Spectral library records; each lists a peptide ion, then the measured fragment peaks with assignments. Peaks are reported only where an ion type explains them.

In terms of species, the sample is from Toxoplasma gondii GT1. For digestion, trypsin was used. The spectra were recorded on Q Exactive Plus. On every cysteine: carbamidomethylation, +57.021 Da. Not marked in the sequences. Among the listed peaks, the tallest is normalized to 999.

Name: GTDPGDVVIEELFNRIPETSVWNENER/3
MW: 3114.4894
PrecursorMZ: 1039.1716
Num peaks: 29
256.092 71 b3-H2O
270.107 532 DPG internal
328.151 39 PET internal
369.175 332 PGDV internal
385.132 152 DPGD internal
418.207 50 y3
525.195 60 b6-H2O
581.328 75 PGDVVI internal
624.257 43 b7-H2O
642.272 199 b7
661.284 48 y5
680.809 76 y11++
741.341 83 b8
847.371 149 y6
945.955 254 y15++
1002.500 219 y16++
1033.486 51 y8
1067.025 254 y17++
1123.028 61 y18-NH3++
1131.538 550 y18++
1134.507 71 y9
1188.078 948 y19++
1229.096 175 y20-NH3++
1237.619 999 y20++
1287.155 322 y21++
1344.673 189 y22++
1360.606 679 y11
1373.178 232 y23++
1421.694 425 y24++
Assignment confidence: firm

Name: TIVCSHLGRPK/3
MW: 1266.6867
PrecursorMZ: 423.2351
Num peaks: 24
110.072 217 Imm-H
112.087 25 Imm-R-NH3
129.102 240 y1-H2O
130.086 61 y1-NH3
133.042 51 Imm-C(cam)
147.113 146 y1
187.144 999 a2
197.128 45 b2-H2O
215.139 120 b2
244.165 62 y2
354.219 124 y6++
397.734 107 y7++
457.287 179 y4
468.744 30 y8-H2O++
469.239 26 y8-NH3++
477.750 211 y8++
484.194 37 VCSH internal
518.280 32 y9-H2O++
527.285 505 y9++
570.371 161 y5
583.826 60 y10++
707.434 75 y6
794.461 164 y7
954.485 32 y8
Assignment confidence: firm